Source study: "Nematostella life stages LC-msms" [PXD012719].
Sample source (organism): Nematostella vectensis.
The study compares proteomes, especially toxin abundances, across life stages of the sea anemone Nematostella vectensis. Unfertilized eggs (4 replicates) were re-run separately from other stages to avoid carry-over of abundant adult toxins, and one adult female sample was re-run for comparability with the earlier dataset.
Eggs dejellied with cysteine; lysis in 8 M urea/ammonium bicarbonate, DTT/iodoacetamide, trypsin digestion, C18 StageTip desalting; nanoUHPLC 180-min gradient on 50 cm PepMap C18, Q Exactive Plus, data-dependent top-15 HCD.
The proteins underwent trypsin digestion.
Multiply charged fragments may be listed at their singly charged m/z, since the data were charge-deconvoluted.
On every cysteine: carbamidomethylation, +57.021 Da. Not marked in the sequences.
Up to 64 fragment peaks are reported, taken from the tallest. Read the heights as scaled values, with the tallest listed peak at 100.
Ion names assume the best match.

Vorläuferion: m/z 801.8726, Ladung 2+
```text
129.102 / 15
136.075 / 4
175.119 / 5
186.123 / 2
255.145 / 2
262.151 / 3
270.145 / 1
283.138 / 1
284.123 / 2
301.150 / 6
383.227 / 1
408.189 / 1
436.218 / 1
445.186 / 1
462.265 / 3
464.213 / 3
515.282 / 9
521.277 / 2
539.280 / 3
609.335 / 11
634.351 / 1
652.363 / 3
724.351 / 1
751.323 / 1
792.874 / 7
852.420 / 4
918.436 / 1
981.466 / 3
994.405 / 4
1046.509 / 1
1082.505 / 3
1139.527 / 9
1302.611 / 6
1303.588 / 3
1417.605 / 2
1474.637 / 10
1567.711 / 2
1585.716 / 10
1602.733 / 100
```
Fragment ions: y1 175.119, y2 262.151, y4 462.265, y5 609.335, y6 724.351, y7 852.420, y8 981.466, y9 1082.505, y10 1139.527, y12 1417.605, y13 1474.637, b2 186.123, b3 301.150, b4 464.213, b7 751.323, b9 994.405, b3-H2O 283.138, b3-NH3 284.123, a4 436.218, precursor-H2O++ 792.874, precursor 1602.733, Y immonium 136.075
Candidate: KGDYGTEQDFSLSR
Confidence: confident
PTMs: none | Error: -0.9 ppm | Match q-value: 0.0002 | Protein: Peptidase S1 domain-containing protein (NEMVEDRAFT_v1g229125, A7S0M2) | Precursor neutral mass: 1601.731 Da | Residues the ladder does not order: S11-L12